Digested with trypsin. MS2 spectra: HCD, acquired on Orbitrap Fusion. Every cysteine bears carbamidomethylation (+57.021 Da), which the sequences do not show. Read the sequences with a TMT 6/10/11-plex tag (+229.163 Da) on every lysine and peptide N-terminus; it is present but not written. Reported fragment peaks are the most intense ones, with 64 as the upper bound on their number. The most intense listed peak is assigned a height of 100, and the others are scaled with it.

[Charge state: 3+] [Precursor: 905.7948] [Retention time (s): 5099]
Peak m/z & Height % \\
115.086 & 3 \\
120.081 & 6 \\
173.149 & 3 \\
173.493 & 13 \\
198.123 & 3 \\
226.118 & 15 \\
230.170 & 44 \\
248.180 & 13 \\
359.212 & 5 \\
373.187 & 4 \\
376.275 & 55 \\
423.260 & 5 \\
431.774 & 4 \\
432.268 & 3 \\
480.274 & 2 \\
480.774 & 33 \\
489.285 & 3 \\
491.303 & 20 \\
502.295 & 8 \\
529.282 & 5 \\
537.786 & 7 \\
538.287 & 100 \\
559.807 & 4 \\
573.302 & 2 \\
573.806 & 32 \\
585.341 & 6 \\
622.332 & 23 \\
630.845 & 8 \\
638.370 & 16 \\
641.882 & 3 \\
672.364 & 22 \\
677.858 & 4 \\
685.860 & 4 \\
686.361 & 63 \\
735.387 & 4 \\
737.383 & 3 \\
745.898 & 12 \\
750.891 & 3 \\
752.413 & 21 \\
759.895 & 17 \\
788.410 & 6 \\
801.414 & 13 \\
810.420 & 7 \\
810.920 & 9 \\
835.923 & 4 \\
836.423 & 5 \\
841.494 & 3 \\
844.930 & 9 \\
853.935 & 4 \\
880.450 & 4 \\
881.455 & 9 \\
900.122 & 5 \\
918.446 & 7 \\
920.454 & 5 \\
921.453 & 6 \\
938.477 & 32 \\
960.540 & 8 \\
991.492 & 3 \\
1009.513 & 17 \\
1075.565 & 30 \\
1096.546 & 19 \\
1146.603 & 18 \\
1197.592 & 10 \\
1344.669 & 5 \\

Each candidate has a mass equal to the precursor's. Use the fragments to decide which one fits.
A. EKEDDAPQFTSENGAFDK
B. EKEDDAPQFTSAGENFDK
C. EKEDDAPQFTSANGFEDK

B: EKEDDAPQFTSAGENFDK. b and y ions matched to peaks: 21 for A, 23 for B and 20 for C.

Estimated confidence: 99%
Labelled peaks: 120.081 immonium F, 198.123 internal PQ-CO, 226.118 internal PQ, 230.170 intact tag, 359.212 b1+, 373.187 internal PQF, 376.275 y1+, 423.260 b3++, 480.774 b4++, 491.303 y2+, 529.282 b5-H2O++, 538.287 b5++, 573.806 b6++, 622.332 b7++, 638.370 y3+, 686.361 b8++, 735.387 y4-NH3+, 750.891 b9-H2O++, 752.413 y4+, 759.895 b9++, 801.414 b10-H2O++, 810.420 b10++, 810.920 b10++ 13C, 844.930 b11-H2O++, 853.935 b11++, 880.450 b12-H2O++, 881.455 y5+, 900.122 precursor-NH3+++, 921.453 y6-NH3+, 938.477 y6+, 960.540 b4+, 1009.513 y7+, 1075.565 b5+, 1096.546 y8+, 1146.603 b6+, 1197.592 y9+, 1344.669 y10+